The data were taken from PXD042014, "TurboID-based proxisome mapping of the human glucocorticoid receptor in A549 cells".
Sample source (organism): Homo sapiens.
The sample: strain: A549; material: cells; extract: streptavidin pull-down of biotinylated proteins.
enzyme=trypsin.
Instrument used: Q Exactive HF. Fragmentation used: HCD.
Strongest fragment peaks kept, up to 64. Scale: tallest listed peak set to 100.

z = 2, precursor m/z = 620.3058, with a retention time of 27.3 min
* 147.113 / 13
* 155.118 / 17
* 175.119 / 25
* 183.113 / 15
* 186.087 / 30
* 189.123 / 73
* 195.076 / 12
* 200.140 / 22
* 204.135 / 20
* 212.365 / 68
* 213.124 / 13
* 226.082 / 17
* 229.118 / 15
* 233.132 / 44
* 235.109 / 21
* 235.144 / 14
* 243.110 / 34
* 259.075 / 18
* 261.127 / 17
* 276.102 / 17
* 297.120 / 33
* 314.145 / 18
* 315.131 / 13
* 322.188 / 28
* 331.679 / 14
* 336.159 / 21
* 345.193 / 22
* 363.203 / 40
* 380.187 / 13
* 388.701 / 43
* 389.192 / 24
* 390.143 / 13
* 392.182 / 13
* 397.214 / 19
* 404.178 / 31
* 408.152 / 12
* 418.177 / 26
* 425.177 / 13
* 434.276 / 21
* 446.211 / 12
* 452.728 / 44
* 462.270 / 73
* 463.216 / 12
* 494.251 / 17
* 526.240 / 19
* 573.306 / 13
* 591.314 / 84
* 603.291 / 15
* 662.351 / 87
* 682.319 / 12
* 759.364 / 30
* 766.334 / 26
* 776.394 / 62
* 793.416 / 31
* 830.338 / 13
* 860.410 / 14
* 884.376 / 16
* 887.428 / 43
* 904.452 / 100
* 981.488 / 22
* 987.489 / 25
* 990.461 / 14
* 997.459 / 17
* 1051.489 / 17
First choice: KAYVEANQM(ox)LG (0.99)
Mods: oxidation on M9
Molecular formula: C53H86N14O18S
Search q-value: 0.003
Precursor neutral mass: 1238.597 Da
Peptide ends: one end was not made by the enzyme
Stretches of unproven order: K1-A2, L10-G11
Marked peaks:
* 147.113 / 13 unknown
* 155.118 / 17 unknown
* 175.119 / 25 unknown
* 183.113 / 15 b(2)-NH3
* 186.087 / 30 int. AN
* 189.123 / 73 y(2)
* 195.076 / 12 unknown
* 200.140 / 22 b(2)
* 204.135 / 20 unknown
* 212.365 / 68 unknown
* 213.124 / 13 unknown
* 226.082 / 17 unknown
* 229.118 / 15 int. VE
* 233.132 / 44 int. M(ox)L-CO
* 235.109 / 21 int. AY
* 235.144 / 14 unknown
* 243.110 / 34 int. NQ
* 259.075 / 18 unknown
* 261.127 / 17 int. M(ox)L
* 276.102 / 17 int. QM(ox)
* 297.120 / 33 int. EAN-H2O
* 314.145 / 18 int. ANQ
* 315.131 / 13 int. EAN
* 322.188 / 28 unknown
* 331.679 / 14 b(6)++
* 336.159 / 21 y(3)
* 345.193 / 22 b(3)-H2O
* 363.203 / 40 b(3)
* 380.187 / 13 b(7)-NH3++
* 388.701 / 43 b(7)++
* 389.192 / 24 unknown
* 390.143 / 13 int. NQM(ox)
* 392.182 / 13 int. YVE
* 397.214 / 19 unknown
* 404.178 / 31 unknown
* 408.152 / 12 unknown
* 418.177 / 26 unknown
* 425.177 / 13 unknown
* 434.276 / 21 a(4)
* 446.211 / 12 unknown
* 452.728 / 44 b(8)++
* 462.270 / 73 b(4)
* 463.216 / 12 int. AYVE
* 494.251 / 17 unknown
* 526.240 / 19 unknown
* 573.306 / 13 b(5)-H2O
* 591.314 / 84 b(5)
* 603.291 / 15 unknown
* 662.351 / 87 b(6)
* 682.319 / 12 unknown
* 759.364 / 30 b(7)-NH3
* 766.334 / 26 unknown
* 776.394 / 62 b(7)
* 793.416 / 31 unknown
* 830.338 / 13 unknown
* 860.410 / 14 unknown
* 884.376 / 16 unknown
* 887.428 / 43 b(8)-NH3
* 904.452 / 100 b(8)
* 981.488 / 22 unknown
* 987.489 / 25 b(9)-CH4SO
* 990.461 / 14 unknown
* 997.459 / 17 unknown
* 1051.489 / 17 b(9)